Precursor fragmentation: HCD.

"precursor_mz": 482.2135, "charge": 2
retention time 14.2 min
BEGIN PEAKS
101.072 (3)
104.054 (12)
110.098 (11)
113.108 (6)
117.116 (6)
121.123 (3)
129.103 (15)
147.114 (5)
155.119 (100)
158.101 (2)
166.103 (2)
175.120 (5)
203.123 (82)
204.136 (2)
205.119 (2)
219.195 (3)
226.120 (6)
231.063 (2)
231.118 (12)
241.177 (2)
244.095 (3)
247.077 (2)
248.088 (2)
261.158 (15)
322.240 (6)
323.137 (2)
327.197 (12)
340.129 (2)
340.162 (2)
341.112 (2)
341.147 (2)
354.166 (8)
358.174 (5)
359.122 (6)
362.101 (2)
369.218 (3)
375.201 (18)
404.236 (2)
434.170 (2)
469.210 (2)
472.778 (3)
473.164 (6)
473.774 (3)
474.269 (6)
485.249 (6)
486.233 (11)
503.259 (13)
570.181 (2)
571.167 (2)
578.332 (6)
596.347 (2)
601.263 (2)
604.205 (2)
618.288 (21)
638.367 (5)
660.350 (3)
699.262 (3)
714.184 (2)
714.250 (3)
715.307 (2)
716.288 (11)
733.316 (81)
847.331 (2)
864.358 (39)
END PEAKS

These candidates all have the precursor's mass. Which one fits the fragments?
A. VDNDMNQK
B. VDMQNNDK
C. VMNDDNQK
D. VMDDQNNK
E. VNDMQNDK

Select D (VMDDQNNK). For the b and y ions, the match counts are 2 for A, 3 for B, 4 for C, 8 for D and 2 for E.

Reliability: confident
Peak annotations:
a2 203.123
y6 733.316
y7 864.358
y5 618.288
y3 375.201
y2 261.158
y1-H2O 129.103
y4 503.259
M immonium 104.054
b2 231.118
y6-NH3 716.288
y4-NH3 486.233
internal DDQN 473.164
internal DDQ 359.122
y4-H2O 485.249
y1 147.114
y3-NH3 358.174
internal DQ 244.095
Q immonium 101.072
internal MD 247.077
y5-NH3 601.263
internal DD 231.063
y6-H2O 715.307
y7-NH3 847.331
internal MDD 362.101